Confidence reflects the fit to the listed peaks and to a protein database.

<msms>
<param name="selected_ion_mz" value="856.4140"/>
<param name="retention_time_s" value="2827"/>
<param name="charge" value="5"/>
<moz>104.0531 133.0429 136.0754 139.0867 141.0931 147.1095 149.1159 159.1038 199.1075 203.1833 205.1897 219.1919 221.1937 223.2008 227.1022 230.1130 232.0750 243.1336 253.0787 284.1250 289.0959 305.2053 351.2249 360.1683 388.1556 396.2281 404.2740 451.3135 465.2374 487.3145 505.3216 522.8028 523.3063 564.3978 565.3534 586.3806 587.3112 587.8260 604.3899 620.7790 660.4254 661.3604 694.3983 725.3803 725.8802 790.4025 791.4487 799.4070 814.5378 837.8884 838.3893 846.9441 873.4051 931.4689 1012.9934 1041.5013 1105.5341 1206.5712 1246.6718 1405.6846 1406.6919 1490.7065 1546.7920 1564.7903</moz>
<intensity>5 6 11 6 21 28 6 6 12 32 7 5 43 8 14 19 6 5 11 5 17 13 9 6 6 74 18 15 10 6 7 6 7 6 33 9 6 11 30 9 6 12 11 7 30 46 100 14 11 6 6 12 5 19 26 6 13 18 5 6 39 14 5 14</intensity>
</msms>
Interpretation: (itraq8)-VTVPIVSDDEC(cam)RDAYGQSDIEDSMIC(cam)AGVPEGGK(itraq8) (0.90)
Calculated mass: 4277.0388 Da
Intensity explained: 49%
Backbone bonds with an ion: 13 of 33
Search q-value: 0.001
Precursor neutral mass: 4277.034 Da
Order not fixed by the main ion series: P4-I5, V6-A14, S18-D19, I20-V29
Peak annotations: 104.0531 [immonium M], 133.0429 [immonium C(cam)], 136.0754 [immonium Y], 199.1075 [internal PE-CO], 227.1022 [internal PE], 232.0750 [internal C(cam)A], 243.1336 [internal IE], 289.0959 [internal C(cam)AG], 396.2281 [y5²⁺], 404.2740 [b1], 451.3135 [y1], 487.3145 [b2-H2O], 505.3216 [b2], 565.3534 [y3], 586.3806 [b3-H2O], 604.3899 [b3], 694.3983 [y4], 791.4487 [y5], 814.5378 [b5], 931.4689 [b14²⁺], 1012.9934 [b15²⁺], 1041.5013 [b16²⁺], 1105.5341 [b17²⁺], 1206.5712 [b19²⁺], 1405.6846 [y11-NH3]

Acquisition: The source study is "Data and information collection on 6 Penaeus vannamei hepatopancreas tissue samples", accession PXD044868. Derived from Penaeus vannamei. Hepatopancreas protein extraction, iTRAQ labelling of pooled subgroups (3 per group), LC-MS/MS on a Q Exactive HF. The sample: material: hepatopancreas; treatment: white spot syndrome virus infection; time: 12 h post infection. Digestion was done with trypsin. Measurements were performed with Q Exactive HF as the instrument.